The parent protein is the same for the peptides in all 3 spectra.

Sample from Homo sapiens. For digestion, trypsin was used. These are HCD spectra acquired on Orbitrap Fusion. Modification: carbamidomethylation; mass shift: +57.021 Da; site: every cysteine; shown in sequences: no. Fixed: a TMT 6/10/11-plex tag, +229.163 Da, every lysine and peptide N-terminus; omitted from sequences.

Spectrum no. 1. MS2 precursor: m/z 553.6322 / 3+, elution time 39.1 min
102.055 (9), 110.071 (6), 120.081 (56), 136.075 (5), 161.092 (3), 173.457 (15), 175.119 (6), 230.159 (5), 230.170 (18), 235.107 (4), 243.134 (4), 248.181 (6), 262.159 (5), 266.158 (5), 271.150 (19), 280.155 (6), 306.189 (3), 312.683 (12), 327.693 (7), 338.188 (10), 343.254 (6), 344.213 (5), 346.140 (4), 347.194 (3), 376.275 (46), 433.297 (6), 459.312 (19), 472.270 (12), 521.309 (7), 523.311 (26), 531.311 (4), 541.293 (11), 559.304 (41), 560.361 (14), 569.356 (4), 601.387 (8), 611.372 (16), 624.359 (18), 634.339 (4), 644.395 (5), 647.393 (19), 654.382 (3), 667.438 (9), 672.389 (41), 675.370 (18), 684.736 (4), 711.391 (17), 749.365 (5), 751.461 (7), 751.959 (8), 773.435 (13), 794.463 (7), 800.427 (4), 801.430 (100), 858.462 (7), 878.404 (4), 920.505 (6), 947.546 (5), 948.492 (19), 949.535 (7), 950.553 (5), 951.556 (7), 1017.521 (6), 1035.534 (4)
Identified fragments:
y1 +K: 376.275
y2 +M(ox): 523.311
y2++: 262.159
y3 +T: 624.359
y3++: 312.683
y4 +S: 711.391
y5 +F: 858.462
b1 +N: 344.213
b2 +Q: 472.270
b3 +S: 559.304
b4 +L: 672.389
b5 +E: 801.430
b6 +F: 948.492
b7 +S: 1035.534
y2-CH4SO: 459.312
y2-CH4SO++: 230.159
y3-CH4SO: 560.361
y4-CH4SO: 647.393
y4-H2O++: 347.194
y5-CH4SO: 794.463
b3-H2O: 541.293
b4-H2O: 654.382
b7-H2O: 1017.521
a3: 531.311
a4: 644.395
a5: 773.435
a6: 920.505
internal-FS: 235.107
internal-LE: 243.134
E immonium: 102.055
F immonium: 120.081
cleaved tag: 230.170
Hits:
* NQSLEFSTM(ox)K (prob. 99%)

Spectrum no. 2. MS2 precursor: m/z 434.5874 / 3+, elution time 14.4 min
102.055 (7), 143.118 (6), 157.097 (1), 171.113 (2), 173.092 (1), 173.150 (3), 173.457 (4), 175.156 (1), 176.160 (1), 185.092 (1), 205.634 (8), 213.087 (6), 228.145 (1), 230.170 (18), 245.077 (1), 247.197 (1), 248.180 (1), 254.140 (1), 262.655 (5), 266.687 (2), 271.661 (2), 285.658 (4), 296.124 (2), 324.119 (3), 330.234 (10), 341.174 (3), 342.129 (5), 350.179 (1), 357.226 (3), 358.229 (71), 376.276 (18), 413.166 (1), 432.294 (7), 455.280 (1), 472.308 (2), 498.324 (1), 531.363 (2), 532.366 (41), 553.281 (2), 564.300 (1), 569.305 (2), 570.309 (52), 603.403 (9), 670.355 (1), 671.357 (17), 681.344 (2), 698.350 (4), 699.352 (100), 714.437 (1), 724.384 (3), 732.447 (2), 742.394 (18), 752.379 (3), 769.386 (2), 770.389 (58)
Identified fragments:
y1 +K: 376.276
y3 +VG: 532.366
y3++: 266.687
y4 +A: 603.403
y5 +E: 732.447
b1 +Q: 358.229
b2 +P: 455.280
b3 +D: 570.309
b4 +E: 699.352
b5 +A: 770.389
y5-H2O: 714.437
b3-NH3: 553.281
b4-H2O: 681.344
b5-H2O: 752.379
a1: 330.234
a4: 671.357
a5: 742.394
internal-AV-CO: 143.118
internal-VG: 157.097
internal-AV: 171.113
internal-PD-CO: 185.092
internal-PD: 213.087
internal-DE: 245.077
internal-PDE-H2O: 324.119
internal-PDE: 342.129
internal-PDEA: 413.166
E immonium: 102.055
cleaved tag: 230.170
Hits:
* QPDEAVGK (prob. 99%)

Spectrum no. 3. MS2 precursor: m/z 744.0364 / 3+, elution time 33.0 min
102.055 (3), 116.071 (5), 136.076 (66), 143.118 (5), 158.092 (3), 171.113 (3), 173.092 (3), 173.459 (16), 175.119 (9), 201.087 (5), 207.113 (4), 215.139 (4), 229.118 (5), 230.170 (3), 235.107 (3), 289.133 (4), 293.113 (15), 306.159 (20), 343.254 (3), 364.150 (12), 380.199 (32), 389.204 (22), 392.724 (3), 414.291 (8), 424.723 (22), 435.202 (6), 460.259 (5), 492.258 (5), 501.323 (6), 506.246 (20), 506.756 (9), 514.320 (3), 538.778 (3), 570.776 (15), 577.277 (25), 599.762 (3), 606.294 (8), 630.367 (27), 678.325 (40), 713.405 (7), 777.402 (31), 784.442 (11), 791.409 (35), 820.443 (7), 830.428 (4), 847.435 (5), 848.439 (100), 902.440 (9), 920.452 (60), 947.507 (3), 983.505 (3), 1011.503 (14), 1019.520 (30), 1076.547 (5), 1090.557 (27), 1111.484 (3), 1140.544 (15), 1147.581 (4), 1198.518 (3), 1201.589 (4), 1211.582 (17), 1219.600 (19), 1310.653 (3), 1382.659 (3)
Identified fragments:
y1 +R: 175.119
y2 +M: 306.159
y3 +E: 435.202
y5 +AA: 577.277
y6 +T: 678.325
y7 +L: 791.409
y8 +E: 920.452
y9 +V: 1019.520
y10 +A: 1090.557
y11 +E: 1219.600
y12 +Y: 1382.659
b1 +I: 343.254
b2 +A: 414.291
b3 +S: 501.323
b4 +E: 630.367
b5 +M(ox): 777.402
b6 +A: 848.439
b7 +Y: 1011.503
b8 +E: 1140.544
b9 +A: 1211.582
b10 +V: 1310.653
y1-NH3: 158.092
y2-NH3: 289.133
y8-H2O: 902.440
y11-H2O: 1201.589
b5-CH4SO: 713.405
b6-CH4SO: 784.442
b6-H2O: 830.428
b7-CH4SO: 947.507
b8-CH4SO: 1076.547
b9-CH4SO: 1147.581
a6: 820.443
a7: 983.505
internal-AV-CO: 143.118
internal-AV: 171.113
internal-TA: 173.092
internal-EA: 201.087
internal-AY-CO: 207.113
internal-LT: 215.139
internal-VE: 229.118
internal-AY: 235.107
internal-YE: 293.113
internal-AYE: 364.150
E immonium: 102.055
Y immonium: 136.076
cleaved tag: 230.170
Hits:
* IASEM(ox)AYEAVELTAAEMR (prob. 99%)

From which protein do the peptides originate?
A-kinase anchor protein 4 (AKAP4, Q5JQC9).

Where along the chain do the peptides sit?
IASEMAYEAVELTAAEMR (270-287), NQSLEFSTMK (462-471), QPDEAVGK (833-840).

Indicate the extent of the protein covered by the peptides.
Coverage: 36 of 854 residues, 4%.